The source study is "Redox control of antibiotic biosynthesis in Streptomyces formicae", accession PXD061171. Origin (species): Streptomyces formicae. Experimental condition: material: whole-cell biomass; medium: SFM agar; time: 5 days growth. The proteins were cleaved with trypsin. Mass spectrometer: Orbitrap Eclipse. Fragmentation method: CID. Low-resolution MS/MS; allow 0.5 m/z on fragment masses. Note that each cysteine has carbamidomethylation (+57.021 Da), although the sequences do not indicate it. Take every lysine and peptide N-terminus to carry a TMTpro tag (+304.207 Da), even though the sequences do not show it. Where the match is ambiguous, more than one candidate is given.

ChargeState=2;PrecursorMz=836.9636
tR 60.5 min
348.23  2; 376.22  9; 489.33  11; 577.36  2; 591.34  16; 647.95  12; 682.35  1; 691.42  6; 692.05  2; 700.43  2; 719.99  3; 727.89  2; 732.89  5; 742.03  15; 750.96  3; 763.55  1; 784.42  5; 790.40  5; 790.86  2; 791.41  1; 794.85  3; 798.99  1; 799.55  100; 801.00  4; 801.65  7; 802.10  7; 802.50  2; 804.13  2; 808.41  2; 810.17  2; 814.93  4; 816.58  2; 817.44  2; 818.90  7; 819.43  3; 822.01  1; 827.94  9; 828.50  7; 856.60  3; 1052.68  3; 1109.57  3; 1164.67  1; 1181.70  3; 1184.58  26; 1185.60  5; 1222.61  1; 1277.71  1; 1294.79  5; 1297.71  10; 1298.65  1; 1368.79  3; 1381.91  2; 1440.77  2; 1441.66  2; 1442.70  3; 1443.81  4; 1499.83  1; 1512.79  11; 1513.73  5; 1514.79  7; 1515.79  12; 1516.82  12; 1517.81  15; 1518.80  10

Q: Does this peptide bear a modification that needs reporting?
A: None to report.

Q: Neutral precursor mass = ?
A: Using (m/z − 1.00728) × 2, the mass is 1671.913 Da.

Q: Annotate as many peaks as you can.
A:
mz,ion
348.23,a1
376.22,b1
489.33,b2
591.34,b8(2+)
647.95,b9(2+)
691.42,b10(2+)
700.43,b4
742.03,b11(2+)
799.55,b12(2+)
827.94,precursor-H2O(2+)
856.60,b5
1052.68,b7
1164.67,b8-NH3
1181.70,b8
1184.58,y11
1185.60,y11 M+1
1277.71,b9-NH3
1294.79,b9
1297.71,y12
1298.65,y12 M+1

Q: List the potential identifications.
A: {"ALPNRPVEISTDG": "firm"}

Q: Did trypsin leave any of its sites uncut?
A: The peptide contains none.